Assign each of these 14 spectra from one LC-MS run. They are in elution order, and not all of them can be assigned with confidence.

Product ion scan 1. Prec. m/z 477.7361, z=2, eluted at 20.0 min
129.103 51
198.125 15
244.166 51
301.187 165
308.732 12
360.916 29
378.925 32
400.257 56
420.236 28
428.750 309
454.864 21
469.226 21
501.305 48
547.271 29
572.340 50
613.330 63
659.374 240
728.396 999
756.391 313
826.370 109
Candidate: KS(ph)SATVGPK
Confidence in the match: high
Elemental formula: C37H68N11O16P
Precursor mass error: -0.7 ppm
Share of listed intensity explained: 82%
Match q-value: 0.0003
Neutral mass: 953.458 Da
Fragment annotation: 244.166 = y2 | 301.187 = y3 | 400.257 = y4 | 501.305 = y5 | 572.340 = y6 | 659.374 = y7 | 826.370 = y8 | 129.103 = y1-H2O | 728.396 = y8-H3PO4 | 198.125 = b2-H3PO4 | 613.330 = b7-H3PO4 | 428.750 = parent-H3PO4^2 | 469.226 = parent-NH3^2

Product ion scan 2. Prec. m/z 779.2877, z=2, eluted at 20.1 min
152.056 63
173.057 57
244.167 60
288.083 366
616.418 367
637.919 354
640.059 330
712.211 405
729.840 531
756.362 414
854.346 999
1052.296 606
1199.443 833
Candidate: GDDASEEGQNGSS(ph)PK
Confidence in the match: moderate
Close rivals: GDDASEEGQNGS(ph)SPK (very low)
The site of the modification is ambiguous.
Neutral mass: 1556.561 Da
Fragment annotation, assuming the first: 244.167 = y2 | 854.346 = y8 | 173.057 = b2 | 288.083 = b3 | 756.362 = y8-H3PO4

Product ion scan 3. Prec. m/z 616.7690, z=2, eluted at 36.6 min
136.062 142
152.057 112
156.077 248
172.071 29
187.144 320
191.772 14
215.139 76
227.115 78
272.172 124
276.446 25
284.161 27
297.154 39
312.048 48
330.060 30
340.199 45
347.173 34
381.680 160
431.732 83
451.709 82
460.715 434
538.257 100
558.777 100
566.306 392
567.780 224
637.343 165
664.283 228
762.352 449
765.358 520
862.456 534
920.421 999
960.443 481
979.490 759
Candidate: TLSAS(ph)HTDLAH
Confidence in the match: low
Close rivals: TLSASHT(ph)DLAH (very low)
The site of the modification is ambiguous.
Neutral mass: 1231.523 Da
Fragment annotation, assuming the first: 156.077 = y1 | 227.115 = y2 | 340.199 = y3 | 347.173 = y6^2 | 215.139 = b2 | 538.257 = y5-H2O | 762.352 = y7-H3PO4 | 381.680 = y7-H3PO4^2 | 920.421 = y9-H3PO4 | 460.715 = y9-H3PO4^2 | 284.161 = b3-H2O | 979.490 = b10-H3PO4 | 187.144 = a2 | 567.780 = parent-H3PO4^2

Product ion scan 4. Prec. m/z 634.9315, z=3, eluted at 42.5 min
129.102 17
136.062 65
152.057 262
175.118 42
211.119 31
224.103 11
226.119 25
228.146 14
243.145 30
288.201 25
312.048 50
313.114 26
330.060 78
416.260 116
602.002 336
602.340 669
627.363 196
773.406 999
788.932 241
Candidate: NKS(ph)NEDQSM(ox)GNWQIR
Confidence in the match: low
Close rivals: NKSNEDQS(ph)M(ox)GNWQIR (very low)
The site of the modification is ambiguous.
Neutral mass: 1901.773 Da
Fragment annotation, assuming the first: 175.118 = y1 | 288.201 = y2 | 416.260 = y3 | 602.340 = y4 | 773.406 = y6 | 243.145 = b2 | 226.119 = b2-NH3

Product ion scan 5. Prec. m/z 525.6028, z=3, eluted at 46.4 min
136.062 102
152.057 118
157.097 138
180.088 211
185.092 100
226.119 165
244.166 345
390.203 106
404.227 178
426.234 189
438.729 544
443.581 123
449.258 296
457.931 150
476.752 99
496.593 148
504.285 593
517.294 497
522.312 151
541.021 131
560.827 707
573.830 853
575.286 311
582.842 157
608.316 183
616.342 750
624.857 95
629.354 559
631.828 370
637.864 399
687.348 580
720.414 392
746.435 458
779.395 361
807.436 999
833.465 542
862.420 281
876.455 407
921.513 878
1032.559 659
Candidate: SPQLSLSPRPTS(ph)PK
Confidence in the match: high
Elemental formula: C65H112N19O24P
Precursor mass error: +0.0 ppm
Share of listed intensity explained: 18%
Neutral mass: 1573.787 Da
Fragment annotation: 244.166 = y2 | 862.420 = y7 | 575.286 = y10^2 | 631.828 = y11^2 | 496.593 = y13^3 | 185.092 = b2 | 426.234 = b4 | 582.842 = y11-H3PO4^2 | 687.348 = y12-NH3^2 | 157.097 = a2

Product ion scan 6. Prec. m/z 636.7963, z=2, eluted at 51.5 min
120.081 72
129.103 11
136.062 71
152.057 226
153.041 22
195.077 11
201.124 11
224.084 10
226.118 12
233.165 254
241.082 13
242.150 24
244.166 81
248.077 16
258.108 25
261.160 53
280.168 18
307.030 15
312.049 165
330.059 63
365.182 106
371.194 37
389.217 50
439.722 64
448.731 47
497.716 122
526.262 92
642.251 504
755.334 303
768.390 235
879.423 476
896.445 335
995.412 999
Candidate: FIQELSGSS(ph)PK
Confidence in the match: moderate
Close rivals: FIQELSGS(ph)SPK (very low); FIQELS(ph)GSSPK (very low)
The site of the modification is ambiguous.
Neutral mass: 1271.578 Da
Fragment annotation, assuming the first: 244.166 = y2 | 642.251 = y6 | 755.334 = y7 | 261.160 = b2 | 389.217 = b3 | 129.103 = y1-H2O | 995.412 = y9-NH3 | 497.716 = y9-H2O^2 | 233.165 = a2 | 201.124 = LS internal | 242.150 = IQ internal | 258.108 = QE internal | 371.194 = IQE internal | 120.081 = F immonium

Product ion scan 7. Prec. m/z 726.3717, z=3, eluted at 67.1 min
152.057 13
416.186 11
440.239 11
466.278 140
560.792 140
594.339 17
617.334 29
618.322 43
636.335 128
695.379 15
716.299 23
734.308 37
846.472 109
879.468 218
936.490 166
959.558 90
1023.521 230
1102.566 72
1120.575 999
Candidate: LS(ph)PSPTAPILPSGPSTQPPPR
Confidence in the match: low
Close rivals: LSPS(ph)PTAPILPSGPSTQPPPR (low)
The site of the modification is ambiguous.
Neutral mass: 2176.093 Da
Fragment annotation, assuming the first: 466.278 = y4 | 594.339 = y5 | 695.379 = y6 | 879.468 = y8 | 440.239 = y8^2 | 936.490 = y9 | 1023.521 = y10 | 1120.575 = y11 | 560.792 = y11^2 | 617.334 = y12^2 | 734.308 = b7 | 1102.566 = y11-H2O | 636.335 = b7-H3PO4 | 716.299 = b7-H2O | 846.472 = b9-H3PO4 | 959.558 = b10-H3PO4

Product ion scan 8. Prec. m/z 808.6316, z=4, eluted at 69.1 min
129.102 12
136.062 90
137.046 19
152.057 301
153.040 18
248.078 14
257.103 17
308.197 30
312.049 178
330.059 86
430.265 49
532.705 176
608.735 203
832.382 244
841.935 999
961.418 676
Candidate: KHS(ph)SGEQETSTLPSPPLLTTVEDVNQDNK
Confidence in the match: very low
Close rivals: KHSS(ph)GEQETSTLPSPPLLTTVEDVNQDNK (very low); KHSSGEQETSTLPS(ph)PPLLTTVEDVNQDNK (very low); KHSSGEQETS(ph)TLPSPPLLTTVEDVNQDNK (very low)
The site of the modification is ambiguous.
Neutral mass: 3230.497 Da
Fragment annotation, assuming the first: 832.382 = y7 | 961.418 = y8 | 841.935 = y15^2 | 532.705 = b9^2 | 129.102 = y1-H2O | 308.197 = PPL internal

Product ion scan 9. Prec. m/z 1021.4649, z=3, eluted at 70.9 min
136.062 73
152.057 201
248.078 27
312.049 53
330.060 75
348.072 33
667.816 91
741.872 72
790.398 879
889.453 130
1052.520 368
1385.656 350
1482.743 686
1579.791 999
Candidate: MSSAVS(ph)PTPDITSEPPGYIYSSNFHAVK
Confidence in the match: very low
Close rivals: MSSAVSPT(ph)PDITSEPPGYIYSSNFHAVK (very low); MS(ph)SAVSPTPDITSEPPGYIYSSNFHAVK (very low); MSS(ph)AVSPTPDITSEPPGYIYSSNFHAVK (very low)
The site of the modification is ambiguous.
Neutral mass: 3061.373 Da
Fragment annotation, assuming the first: 889.453 = y8 | 1052.520 = y9 | 1482.743 = y13 | 741.872 = y13^2 | 1579.791 = y14 | 790.398 = y14^2

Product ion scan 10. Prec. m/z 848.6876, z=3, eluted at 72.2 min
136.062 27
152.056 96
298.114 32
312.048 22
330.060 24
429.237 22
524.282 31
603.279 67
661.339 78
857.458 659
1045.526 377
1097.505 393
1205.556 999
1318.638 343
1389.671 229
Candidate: NNS(ph)YTC(cam)YTAAIC(cam)GMPVHTTFR
Confidence in the match: low
Close rivals: NNSYT(ph)C(cam)YTAAIC(cam)GMPVHTTFR (very low); NNSY(ph)TC(cam)YTAAIC(cam)GMPVHTTFR (very low); NNSYTC(cam)Y(ph)TAAIC(cam)GMPVHTTFR (very low)
The site of the modification is ambiguous.
Neutral mass: 2543.041 Da
Fragment annotation, assuming the first: 524.282 = y4 | 661.339 = y5 | 857.458 = y7 | 429.237 = y7^2 | 1045.526 = y9 | 1205.556 = y10 | 603.279 = y10^2 | 1318.638 = y11 | 1389.671 = y12 | 298.114 = b3-H3PO4

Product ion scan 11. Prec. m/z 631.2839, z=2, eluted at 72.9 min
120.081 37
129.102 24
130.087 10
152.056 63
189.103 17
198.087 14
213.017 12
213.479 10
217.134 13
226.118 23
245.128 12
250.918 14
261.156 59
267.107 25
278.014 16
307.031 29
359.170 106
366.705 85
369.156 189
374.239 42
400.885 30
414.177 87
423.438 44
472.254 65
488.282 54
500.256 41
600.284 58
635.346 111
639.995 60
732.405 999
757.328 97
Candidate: QS(ph)SFPFNLNK
Confidence in the match: moderate
Close rivals: QSS(ph)FPFNLNK (very low)
The site of the modification is ambiguous.
Neutral mass: 1260.553 Da
Fragment annotation, assuming the first: 261.156 = y2 | 374.239 = y3 | 488.282 = y4 | 635.346 = y5 | 732.405 = y6 | 366.705 = y6^2 | 129.102 = y1-H2O | 130.087 = y1-NH3 | 198.087 = b2-H3PO4 | 217.134 = FP-CO internal | 245.128 = FP internal | 359.170 = PFN internal | 472.254 = PFNL internal | 120.081 = F immonium

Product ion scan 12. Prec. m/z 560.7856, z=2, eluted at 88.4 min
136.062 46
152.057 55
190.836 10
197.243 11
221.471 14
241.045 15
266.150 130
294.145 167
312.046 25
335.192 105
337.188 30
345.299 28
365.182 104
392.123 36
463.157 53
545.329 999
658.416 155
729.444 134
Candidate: (pyro)-QS(ph)LALPLSTK
Confidence in the match: high
Elemental formula: C47H82N11O18P
Precursor mass error: -0.9 ppm
Share of listed intensity explained: 83%
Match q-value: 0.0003
Neutral mass: 1119.557 Da
Fragment annotation: 335.192 = y3 | 545.329 = y5 | 658.416 = y6 | 729.444 = y7 | 392.123 = b3 | 463.157 = b4 | 294.145 = b3-H3PO4 | 365.182 = b4-H3PO4

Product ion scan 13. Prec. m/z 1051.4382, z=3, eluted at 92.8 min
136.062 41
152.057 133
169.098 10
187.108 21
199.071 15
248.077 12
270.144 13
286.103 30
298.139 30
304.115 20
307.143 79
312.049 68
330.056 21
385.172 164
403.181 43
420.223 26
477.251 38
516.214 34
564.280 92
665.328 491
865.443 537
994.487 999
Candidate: VSESVADDS(ph)SSRDS(ph)FTQSLESLTSGLC(cam)K
Confidence in the match: very low
Close rivals: VSESVADDSSS(ph)RDS(ph)FTQSLESLTSGLC(cam)K (very low); VSESVADDSS(ph)SRDS(ph)FTQSLESLTSGLC(cam)K (very low); VSESVADDS(ph)SS(ph)RDSFTQSLESLTSGLC(cam)K (very low)
The site of the modification is ambiguous.
Neutral mass: 3151.293 Da
Fragment annotation, assuming the first: 307.143 = y2 | 420.223 = y3 | 477.251 = y4 | 564.280 = y5 | 665.328 = y6 | 865.443 = y8 | 994.487 = y9 | 187.108 = b2 | 403.181 = b4 | 169.098 = b2-H2O | 298.139 = b3-H2O | 385.172 = b4-H2O | 286.103 = SES-H2O internal | 304.115 = SES internal

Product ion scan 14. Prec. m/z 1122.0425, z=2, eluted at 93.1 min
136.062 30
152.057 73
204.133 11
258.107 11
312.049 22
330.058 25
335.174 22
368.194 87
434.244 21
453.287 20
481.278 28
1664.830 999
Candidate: NAIS(ph)LPQLNQATYDSLVMGK
Confidence in the match: high
Elemental formula: C94H156N25O34PS
Precursor mass error: -0.0 ppm
Share of listed intensity explained: 87%
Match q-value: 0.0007
Neutral mass: 2242.070 Da
Fragment annotation: 204.133 = y2 | 335.174 = y3 | 434.244 = y4 | 1664.830 = y15 | 368.194 = b4-H3PO4 | 481.278 = b5-H3PO4

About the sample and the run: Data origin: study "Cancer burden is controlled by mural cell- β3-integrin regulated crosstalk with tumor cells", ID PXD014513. Organism: Mus musculus. Sample conditions: extract: TiO2 phosphopeptide enrichment. Enzyme used for proteolysis: trypsin. Instrument used: Q Exactive Plus.